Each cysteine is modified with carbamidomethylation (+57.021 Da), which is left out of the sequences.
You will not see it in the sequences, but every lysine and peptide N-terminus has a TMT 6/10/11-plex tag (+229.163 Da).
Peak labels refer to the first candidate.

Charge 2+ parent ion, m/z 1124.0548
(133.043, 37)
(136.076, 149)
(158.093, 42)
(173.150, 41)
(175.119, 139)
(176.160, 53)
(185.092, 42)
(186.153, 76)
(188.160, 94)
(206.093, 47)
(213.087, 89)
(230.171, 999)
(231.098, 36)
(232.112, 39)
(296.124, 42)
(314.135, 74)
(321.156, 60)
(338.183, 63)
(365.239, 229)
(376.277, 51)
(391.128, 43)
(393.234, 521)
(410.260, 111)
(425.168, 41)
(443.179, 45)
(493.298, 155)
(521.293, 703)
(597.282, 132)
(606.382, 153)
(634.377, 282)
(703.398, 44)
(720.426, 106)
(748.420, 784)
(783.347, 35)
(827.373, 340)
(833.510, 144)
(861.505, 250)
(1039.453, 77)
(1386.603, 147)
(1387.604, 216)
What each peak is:
* 175.119 = y1
* 338.183 = y2
* 597.282 = y4
* 827.373 = y6
* 1039.453 = y8
* 1386.603 = y11
* 393.234 = b1
* 521.293 = b2
* 634.377 = b3
* 748.420 = b4
* 861.505 = b5
* 158.093 = y1-NH3
* 321.156 = y2-NH3
* 365.239 = a1
* 493.298 = a2
* 606.382 = a3
* 720.426 = a4
* 833.510 = a5
* 185.092 = internal PS
* 213.087 = internal PD
* 231.098 = internal TE
* 296.124 = internal PDT-H2O
* 314.135 = internal PDT
* 391.128 = internal TEC
* 443.179 = internal PDTE
* 133.043 = imm C(cam)
* 136.076 = imm Y
* 230.171 = tag ion
* 1387.604 = y11 M+1
Ranking:
  YQLNLPSYPDTECVYR (confidence 0.99)
PTMs: only the fixed ones | Elemental formula: C98[13C]4H152N23[15N]O31S | Mass error: +3.1 ppm | Bond coverage: 10 of 15 | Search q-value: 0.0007 | Protein: NAD(P)H-hydrate epimerase (Naxe, Q8K4Z3) | Position in protein: 265-280 | Organism: Mus musculus | Neutral mass: 2246.095 Da | Order taken from the database: P6-Y8, P9-D10, T11-E12, C13-V14

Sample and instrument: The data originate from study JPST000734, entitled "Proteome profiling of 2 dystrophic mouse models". The sample comes from Mus musculus. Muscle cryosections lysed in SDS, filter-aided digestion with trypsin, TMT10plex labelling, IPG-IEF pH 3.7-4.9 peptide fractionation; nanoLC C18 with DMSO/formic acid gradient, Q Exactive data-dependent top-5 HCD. Recorded for this sample: strain: C57BL/6 background; material: tibialis anterior muscle; health: mixed: healthy and Duchenne muscular dystrophy models; time: 80 weeks of age; multiplexed genotypes: wild type, mdx, mdx52 (3 mice each); fraction: IEF fraction 41. The peptides come from proteins digested with trypsin. Instrument used: Q Exactive. Fragmentation used: HCD.